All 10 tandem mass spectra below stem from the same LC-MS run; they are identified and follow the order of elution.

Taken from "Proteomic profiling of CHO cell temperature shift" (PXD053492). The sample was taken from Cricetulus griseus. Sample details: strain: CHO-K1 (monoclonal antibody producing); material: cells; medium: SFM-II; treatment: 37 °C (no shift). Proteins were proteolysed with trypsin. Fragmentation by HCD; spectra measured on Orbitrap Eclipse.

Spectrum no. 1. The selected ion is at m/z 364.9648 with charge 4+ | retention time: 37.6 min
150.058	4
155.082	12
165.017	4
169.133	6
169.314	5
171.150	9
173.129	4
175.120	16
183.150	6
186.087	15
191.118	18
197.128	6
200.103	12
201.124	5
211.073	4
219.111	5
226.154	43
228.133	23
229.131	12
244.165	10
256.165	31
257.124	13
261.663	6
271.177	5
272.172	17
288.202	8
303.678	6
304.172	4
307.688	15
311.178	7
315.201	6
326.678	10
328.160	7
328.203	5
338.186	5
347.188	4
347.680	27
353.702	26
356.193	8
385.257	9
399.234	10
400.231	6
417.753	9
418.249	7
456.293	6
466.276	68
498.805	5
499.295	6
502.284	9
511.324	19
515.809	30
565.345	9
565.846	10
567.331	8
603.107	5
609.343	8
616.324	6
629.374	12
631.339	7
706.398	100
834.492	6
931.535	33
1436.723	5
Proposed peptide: AGAGAVVPKPSHLPR - 99%
Intensity explained: 60%
Order taken from the database: A1-A3
Matched peaks:
169.133: internal VP-CO
175.120: y1+
186.087: internal GAG
197.128: internal VP
200.103: b3+
226.154: internal PK
228.133: internal GAV
229.131: a4+
257.124: b4+
261.663: y4++
272.172: y2+
328.160: b5+
353.702: y6++
385.257: y3+
417.753: y7++
466.276: y8++
515.809: y9++
565.345: y10++
565.846: y10++ iso1
609.343: y5+
629.374: y12++
706.398: y6+
834.492: y7+
931.535: y8+

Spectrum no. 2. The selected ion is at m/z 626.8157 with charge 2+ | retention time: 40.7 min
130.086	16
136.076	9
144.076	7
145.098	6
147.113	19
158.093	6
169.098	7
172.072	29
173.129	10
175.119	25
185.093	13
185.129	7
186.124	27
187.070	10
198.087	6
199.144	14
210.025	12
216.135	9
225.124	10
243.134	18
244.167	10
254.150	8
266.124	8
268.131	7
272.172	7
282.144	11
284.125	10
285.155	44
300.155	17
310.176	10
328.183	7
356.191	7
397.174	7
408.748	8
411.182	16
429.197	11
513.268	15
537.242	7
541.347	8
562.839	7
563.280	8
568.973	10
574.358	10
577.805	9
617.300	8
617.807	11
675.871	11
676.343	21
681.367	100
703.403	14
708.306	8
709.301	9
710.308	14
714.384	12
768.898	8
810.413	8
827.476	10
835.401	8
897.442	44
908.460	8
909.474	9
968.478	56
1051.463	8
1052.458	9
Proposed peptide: NGLASEPGPTGPR - 99%
Intensity explained: 41%
Order taken from the database: N1-G2, P7-G11
Matched peaks:
144.076: a2+
158.093: y1-NH3+
172.072: b2+
175.119: y1+
185.129: internal LA
268.131: b3-NH3+
272.172: y2+
284.125: internal EPG
285.155: b3+
356.191: b4+
617.807: precursor-H2O++
681.367: y7+
810.413: y8+
897.442: y9+
968.478: y10+

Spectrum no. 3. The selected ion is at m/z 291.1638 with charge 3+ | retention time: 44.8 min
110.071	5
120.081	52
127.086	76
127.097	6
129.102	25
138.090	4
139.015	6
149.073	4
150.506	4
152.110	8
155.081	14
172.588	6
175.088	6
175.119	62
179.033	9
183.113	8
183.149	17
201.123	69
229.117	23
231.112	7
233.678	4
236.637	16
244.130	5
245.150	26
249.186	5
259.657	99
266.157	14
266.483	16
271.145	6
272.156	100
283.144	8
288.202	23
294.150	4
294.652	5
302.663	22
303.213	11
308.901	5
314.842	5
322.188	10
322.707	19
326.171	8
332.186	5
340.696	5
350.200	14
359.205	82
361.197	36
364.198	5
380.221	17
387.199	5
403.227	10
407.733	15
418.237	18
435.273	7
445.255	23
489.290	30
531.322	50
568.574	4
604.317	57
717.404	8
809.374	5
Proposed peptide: GPLDKWR - 99%
Intensity explained: 47%
Order taken from the database: none
Matched peaks:
127.086: a2+
155.081: b2+
172.588: y2-NH3++
175.119: y1+
236.637: y3-NH3++
245.150: y3++
272.156: y6+++
294.150: y4-NH3++
302.663: y4++
326.171: internal PLD
350.200: y5-H2O++
359.205: y5++
361.197: y2+
407.733: y6++
489.290: y3+
604.317: y4+
717.404: y5+

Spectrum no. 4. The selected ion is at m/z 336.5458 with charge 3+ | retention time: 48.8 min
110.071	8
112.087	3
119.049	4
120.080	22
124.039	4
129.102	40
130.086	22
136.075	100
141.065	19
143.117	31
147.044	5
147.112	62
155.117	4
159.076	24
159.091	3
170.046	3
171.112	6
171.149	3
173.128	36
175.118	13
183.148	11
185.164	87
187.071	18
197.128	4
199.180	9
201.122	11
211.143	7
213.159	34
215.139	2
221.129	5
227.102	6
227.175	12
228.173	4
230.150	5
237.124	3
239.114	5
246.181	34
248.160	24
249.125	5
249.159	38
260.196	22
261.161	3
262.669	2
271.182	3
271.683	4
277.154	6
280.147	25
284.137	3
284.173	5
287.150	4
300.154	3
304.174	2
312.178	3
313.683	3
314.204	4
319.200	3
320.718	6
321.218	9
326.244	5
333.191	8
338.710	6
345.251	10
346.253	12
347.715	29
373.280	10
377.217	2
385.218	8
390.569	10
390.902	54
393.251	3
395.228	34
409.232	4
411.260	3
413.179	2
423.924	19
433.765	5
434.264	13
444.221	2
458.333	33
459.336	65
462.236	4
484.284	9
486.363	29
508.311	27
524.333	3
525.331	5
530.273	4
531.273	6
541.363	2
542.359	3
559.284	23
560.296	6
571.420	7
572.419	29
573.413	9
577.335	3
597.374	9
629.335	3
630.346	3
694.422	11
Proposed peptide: TVLPLVTHK - 99%
Intensity explained: 19%
Order taken from the database: T1-V2
Matched peaks:
110.071: imm H
129.102: y1-H2O+
130.086: y1-NH3+
147.112: y1+
173.128: a2+
201.122: b2+
284.173: y2+
314.204: b3+
338.710: y6-H2O++
347.715: y6++
385.218: y3+
393.251: b4-H2O+
411.260: b4+
484.284: y4+
597.374: y5+
694.422: y6+

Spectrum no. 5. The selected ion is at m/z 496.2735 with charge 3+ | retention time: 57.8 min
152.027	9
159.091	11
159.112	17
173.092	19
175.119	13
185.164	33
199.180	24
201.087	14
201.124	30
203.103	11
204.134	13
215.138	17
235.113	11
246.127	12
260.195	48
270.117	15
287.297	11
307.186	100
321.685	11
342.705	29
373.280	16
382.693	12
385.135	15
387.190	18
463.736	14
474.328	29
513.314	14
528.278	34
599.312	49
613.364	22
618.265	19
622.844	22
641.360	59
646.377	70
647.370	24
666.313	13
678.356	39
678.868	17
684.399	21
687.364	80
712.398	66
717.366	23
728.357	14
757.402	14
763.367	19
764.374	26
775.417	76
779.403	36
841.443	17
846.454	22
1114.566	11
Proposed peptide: IERELAEGDTILK - 99%
Intensity explained: 52%
Order taken from the database: R3-E4, G8-D9, L12-K13
Matched peaks:
173.092: internal AE-CO
201.087: internal AE
215.138: a2+
260.195: y2+
373.280: y3+
387.190: internal GDTI
474.328: y4+
528.278: b4+
613.364: a5+
622.844: y11++
641.360: b5+
646.377: y6+
678.356: y12-H2O++
684.399: a6+
687.364: y12++
712.398: b6+
757.402: y7-H2O+
775.417: y7+
841.443: b7+
846.454: y8+

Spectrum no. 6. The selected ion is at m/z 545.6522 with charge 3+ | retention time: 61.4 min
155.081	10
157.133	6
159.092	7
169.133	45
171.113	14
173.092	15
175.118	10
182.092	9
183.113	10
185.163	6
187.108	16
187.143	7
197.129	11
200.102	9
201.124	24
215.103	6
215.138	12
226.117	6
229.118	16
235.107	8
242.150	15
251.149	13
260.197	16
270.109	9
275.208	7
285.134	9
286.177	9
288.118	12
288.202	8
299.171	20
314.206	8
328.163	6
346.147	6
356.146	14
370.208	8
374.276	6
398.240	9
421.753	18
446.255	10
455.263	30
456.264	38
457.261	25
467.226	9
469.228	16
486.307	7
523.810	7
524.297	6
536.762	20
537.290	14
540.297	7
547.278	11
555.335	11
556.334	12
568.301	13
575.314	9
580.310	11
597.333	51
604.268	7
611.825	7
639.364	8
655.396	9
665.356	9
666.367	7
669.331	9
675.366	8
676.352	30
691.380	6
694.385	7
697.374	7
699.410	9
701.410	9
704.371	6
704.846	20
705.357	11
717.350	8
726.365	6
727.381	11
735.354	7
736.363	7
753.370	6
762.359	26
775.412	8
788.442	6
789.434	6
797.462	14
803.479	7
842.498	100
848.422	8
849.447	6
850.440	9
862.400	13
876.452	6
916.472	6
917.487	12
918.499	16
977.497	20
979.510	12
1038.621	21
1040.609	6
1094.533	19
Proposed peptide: VGLQAQPVPEEIVKK - 90%
Intensity explained: 18%
Order taken from the database: V1-Q4, A5-Q6, P9-I12
Matched peaks:
275.208: y2+
374.276: y3+
398.240: b4+
421.753: y7++
580.310: b6-NH3+
597.333: b6+
694.385: b7+
842.498: y7+
1038.621: y9+
Another precursor seems to contribute: IDADKDGFVTEGELK/3 at m/z 546.27, with b2+ 229.118, y2+ 260.197, y6+ 676.352, b8+ 862.400, y9+ 979.510, y10+ 1094.533

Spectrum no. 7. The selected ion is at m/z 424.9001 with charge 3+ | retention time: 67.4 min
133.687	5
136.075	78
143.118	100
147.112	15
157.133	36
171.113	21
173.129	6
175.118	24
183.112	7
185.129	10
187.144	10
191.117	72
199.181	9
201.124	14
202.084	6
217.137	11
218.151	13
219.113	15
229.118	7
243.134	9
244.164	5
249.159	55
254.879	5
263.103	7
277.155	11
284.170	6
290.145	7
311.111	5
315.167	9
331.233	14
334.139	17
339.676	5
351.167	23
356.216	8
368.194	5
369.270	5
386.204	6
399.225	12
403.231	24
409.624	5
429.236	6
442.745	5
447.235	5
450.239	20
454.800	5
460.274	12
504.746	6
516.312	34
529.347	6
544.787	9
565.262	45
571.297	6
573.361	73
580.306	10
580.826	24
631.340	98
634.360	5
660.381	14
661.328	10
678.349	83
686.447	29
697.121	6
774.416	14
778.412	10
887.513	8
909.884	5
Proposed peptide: LAGFSHMLIQR - 90%
Intensity explained: 11%
Order taken from the database: G3-F4, L8-Q10
Matched peaks:
157.133: a2+
175.118: y1+
185.129: b2+
399.225: y6++
442.745: y7++
529.347: y4+
544.787: y9++
571.297: y10-H2O++
580.306: y10++
660.381: y5+
Another precursor seems to contribute: AFDIIDR/2 at m/z 425.22, with b2+ 219.113, y2+ 290.145, b3+ 334.139, y3+ 403.231, y4+ 516.312, y5+ 631.340, y6+ 778.412

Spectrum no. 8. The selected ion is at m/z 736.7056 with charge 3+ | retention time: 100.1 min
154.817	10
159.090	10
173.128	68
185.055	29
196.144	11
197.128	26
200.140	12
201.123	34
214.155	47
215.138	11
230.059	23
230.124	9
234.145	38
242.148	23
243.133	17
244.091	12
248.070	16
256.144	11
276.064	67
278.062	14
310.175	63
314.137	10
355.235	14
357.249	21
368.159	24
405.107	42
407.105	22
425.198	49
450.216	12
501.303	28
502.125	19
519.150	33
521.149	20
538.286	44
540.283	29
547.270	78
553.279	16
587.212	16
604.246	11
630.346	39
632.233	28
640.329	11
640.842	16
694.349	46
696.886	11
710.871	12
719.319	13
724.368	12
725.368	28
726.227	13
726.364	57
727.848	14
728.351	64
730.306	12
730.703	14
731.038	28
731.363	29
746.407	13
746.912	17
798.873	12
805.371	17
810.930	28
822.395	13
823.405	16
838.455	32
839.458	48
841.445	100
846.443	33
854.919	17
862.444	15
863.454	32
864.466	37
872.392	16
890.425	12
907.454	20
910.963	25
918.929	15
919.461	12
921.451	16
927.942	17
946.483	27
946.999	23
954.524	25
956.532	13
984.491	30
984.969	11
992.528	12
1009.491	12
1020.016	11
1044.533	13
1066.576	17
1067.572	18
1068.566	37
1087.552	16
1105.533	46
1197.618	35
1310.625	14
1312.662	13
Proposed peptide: QLLEQFDKTPWQFPTDSK - 99%
Intensity explained: 20%
Order taken from the database: Q1-L2, E4-Q5, D7-T9, P10-W11, T15-D16, S17-K18
Matched peaks:
159.090: imm W
214.155: a2+
234.145: y2+
242.148: b2+
355.235: b3+
450.216: y4+
547.270: y5+
553.279: y9++
694.349: y6+
725.368: y12++
730.703: precursor-H2O+++
731.038: precursor-NH3+++
798.873: y13++
805.371: y7-NH3+
822.395: y7+
918.929: y15-NH3++
921.451: b15-H2O++
1105.533: y9+

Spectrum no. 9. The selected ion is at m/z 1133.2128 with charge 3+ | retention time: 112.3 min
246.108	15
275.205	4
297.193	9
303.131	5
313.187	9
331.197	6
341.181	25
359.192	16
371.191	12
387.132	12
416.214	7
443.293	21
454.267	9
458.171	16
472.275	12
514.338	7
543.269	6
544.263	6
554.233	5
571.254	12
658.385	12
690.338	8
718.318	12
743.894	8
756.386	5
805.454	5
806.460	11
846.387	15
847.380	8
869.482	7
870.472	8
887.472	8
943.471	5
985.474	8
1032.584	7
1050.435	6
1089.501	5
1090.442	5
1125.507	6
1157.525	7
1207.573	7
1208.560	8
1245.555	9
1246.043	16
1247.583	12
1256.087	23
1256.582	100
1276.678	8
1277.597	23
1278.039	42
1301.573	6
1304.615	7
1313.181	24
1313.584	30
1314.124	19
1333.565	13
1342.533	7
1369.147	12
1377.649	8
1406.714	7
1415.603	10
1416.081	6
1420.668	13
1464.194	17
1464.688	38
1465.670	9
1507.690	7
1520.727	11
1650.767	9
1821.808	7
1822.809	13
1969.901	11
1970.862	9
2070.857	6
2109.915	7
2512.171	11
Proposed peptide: SASLLSSQLPTSGSLFGDEDEEDNLFGSAPAKK - 90%
Intensity explained: 29%
Order taken from the database: S1-S3, S6-L9, T11-F16, G17-E19, D20-E21, E22-D23, N24-L25, G27-S28, P30-A31
Matched peaks:
246.108: b3+
275.205: y2+
297.193: internal PAK
303.131: internal SSQ
331.197: a4+
341.181: b4-H2O+
359.192: b4+
416.214: internal LSSQ
443.293: y4+
454.267: b5-H2O+
472.275: b5+
514.338: y5+
658.385: y7+
756.386: b8-H2O+
805.454: y8+
869.482: b9-H2O+
870.472: b9-NH3+
887.472: b9+
1032.584: y10+
1207.573: y23++
1247.583: y24-NH3++
1256.087: y24++
1276.678: y12+
1520.727: y14+
1821.808: y17+
1822.809: y17+ iso1

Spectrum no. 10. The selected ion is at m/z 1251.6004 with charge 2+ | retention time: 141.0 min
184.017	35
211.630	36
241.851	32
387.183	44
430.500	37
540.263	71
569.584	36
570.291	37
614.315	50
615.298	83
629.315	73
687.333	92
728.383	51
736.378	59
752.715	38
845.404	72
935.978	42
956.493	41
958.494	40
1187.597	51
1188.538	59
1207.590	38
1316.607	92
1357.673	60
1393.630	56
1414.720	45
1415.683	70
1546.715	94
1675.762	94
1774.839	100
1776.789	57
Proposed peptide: ISAEVEVVEMVENDISAFTYEK - 90%
Intensity explained: 50%
Order taken from the database: I1-E6, E12-D14, S16-A17, T19-K22
Matched peaks:
540.263: y4+
629.315: b6+
687.333: y5+
728.383: b7+
845.404: y7+
956.493: b9+
958.494: y8+
1316.607: y11+
1415.683: y12+
1546.715: y13+
1675.762: y14+
1774.839: y15+